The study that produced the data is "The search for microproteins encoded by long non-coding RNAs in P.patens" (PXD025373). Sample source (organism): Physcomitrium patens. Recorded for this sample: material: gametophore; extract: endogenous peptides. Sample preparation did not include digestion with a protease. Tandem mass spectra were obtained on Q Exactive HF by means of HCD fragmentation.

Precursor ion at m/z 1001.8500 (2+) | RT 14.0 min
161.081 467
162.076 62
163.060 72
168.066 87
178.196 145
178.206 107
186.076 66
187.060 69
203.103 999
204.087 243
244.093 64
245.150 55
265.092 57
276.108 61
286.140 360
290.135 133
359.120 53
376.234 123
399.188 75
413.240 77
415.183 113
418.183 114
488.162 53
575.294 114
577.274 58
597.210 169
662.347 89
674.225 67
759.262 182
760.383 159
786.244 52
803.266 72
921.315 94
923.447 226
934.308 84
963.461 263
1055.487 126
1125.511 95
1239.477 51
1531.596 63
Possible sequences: {"NEDEGEEMSSNSDDSSSPS": 0.90}
Modifications: none
Precursor mass error: -0.5 ppm
Share of listed intensity explained: 28%
Ions assigned:
ion	m/z
y2	203.103
y3	290.135
b2	244.093
b3	359.120
b4	488.162
b6	674.225
b7	803.266
b8	934.308
b7-NH3	786.244